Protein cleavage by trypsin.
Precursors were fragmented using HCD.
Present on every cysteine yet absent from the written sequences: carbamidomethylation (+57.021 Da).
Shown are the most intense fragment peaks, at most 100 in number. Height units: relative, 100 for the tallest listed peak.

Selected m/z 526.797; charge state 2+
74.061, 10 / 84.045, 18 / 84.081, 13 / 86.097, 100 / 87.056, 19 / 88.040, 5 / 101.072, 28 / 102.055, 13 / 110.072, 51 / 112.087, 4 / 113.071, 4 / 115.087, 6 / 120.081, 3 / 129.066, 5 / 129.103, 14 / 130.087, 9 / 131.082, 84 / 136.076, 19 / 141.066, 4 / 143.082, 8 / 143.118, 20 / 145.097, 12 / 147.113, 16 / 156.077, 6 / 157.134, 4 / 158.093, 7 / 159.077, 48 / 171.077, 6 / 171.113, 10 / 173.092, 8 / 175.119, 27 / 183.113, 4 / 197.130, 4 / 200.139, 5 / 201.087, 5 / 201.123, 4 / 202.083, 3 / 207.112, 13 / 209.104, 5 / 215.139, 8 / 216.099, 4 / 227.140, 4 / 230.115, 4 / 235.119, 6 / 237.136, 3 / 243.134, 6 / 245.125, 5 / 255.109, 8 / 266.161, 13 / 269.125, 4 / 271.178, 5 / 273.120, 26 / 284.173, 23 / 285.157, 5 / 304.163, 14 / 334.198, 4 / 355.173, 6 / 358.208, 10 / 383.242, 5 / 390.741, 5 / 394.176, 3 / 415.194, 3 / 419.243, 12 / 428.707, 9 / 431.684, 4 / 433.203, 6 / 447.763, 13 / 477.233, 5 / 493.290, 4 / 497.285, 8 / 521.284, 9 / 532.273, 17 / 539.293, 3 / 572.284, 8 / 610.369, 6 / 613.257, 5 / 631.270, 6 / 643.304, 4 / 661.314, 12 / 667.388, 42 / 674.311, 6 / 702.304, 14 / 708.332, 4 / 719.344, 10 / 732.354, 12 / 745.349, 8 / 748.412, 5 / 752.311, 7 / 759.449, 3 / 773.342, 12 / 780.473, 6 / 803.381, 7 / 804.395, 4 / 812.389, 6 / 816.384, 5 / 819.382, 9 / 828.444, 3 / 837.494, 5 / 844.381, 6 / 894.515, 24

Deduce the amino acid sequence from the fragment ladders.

The precursor at m/z 526.797 with charge 2+ has a neutral mass of 1051.579 Da.

y ladder, read from the C-terminal end, beginning with water plus a proton (19.018):
y1 147.113: +128.095 = K
y2 284.173: +137.060 = H
y3 383.242: +99.069 = V
y4 497.285: +114.043 = N
y5 610.369: +113.084 = L/I
y6 667.388: +57.019 = G
y7 780.473: +113.085 = L/I
y8 837.494: +57.021 = G
y9 894.515: +57.021 = G
Last y ion to MH+: 158.07 = maybe A + S, or G + T; order not shown

Beginning at a proton (1.007), read the b ions from the N-terminus:
b2 159.077: +158.070 = maybe A + S, or G + T; order not shown
b3 216.099: +57.022 = G
b4 273.120: +57.021 = G

Together the steps give [158.070 Da]GGLGLNVHK, with each open stretch written as its mass. Any L could be I.

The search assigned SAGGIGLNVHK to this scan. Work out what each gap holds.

Gap 158.070 -> SA (158.069)
Total: 1051.577 Da calculated, 1051.579 Da from the precursor.

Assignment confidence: 99%
Peak annotations: 147.113 (y1) | 284.173 (y2) | 383.242 (y3) | 497.285 (y4) | 610.369 (y5) | 667.388 (y6) | 334.198 (y6++) | 780.473 (y7) | 390.741 (y7++) | 837.494 (y8) | 894.515 (y9) | 447.763 (y9++) | 159.077 (b2) | 216.099 (b3) | 273.120 (b4) | 129.103 (y1-H2O) | 130.087 (y1-NH3) | 266.161 (y2-H2O) | 141.066 (b2-H2O) | 255.109 (b4-H2O) | 131.082 (a2) | 245.125 (a4) | 101.072 (int. AG-CO) | 129.066 (int. AG) | 143.118 (int. GI-CO) | 171.113 (int. GI) | 237.136 (int. VH) | 285.157 (int. GLN) | 84.081 (imm. K-NH3) | 86.097 (imm. L/I) | 87.056 (imm. N) | 110.072 (imm. H)